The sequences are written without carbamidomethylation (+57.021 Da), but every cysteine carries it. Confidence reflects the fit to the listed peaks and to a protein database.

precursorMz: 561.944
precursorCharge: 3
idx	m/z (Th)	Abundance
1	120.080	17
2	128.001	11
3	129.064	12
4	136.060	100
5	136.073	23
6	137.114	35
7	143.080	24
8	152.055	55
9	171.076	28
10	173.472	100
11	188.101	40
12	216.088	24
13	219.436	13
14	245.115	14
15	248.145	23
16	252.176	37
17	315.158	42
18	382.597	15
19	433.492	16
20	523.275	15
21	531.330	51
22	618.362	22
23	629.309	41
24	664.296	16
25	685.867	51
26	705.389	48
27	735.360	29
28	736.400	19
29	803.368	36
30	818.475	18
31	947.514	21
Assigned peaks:
ion	m/z
y1-H2O	137.114
a2	188.101
y2	252.176
y5 2+	315.158
y5-H3PO4	531.330
y6-H3PO4	618.362
y5	629.309
y13-H3PO4 2+	685.867
y7-H3PO4	705.389
y14-H3PO4 2+	736.400
y7	803.368
y8-H3PO4	818.475
y9-H3PO4	947.514
Peptide call: NTSAEK[Label:13C(6)15N(2)]ELSSPIS[Phospho]PK[Label:13C(6)15N(2)]
Assignment confidence: firm
Explained intensity: 46%
Protein: Microtubule-associated protein 1A (MAP1A, P78559)
Protein positions: 2010-2024
Observed mass: 1682.810 Da

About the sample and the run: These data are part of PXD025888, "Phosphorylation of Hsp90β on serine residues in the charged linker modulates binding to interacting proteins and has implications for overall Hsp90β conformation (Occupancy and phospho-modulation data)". This sample is of Homo sapiens origin. Tandem mass spectra were obtained on Orbitrap Fusion.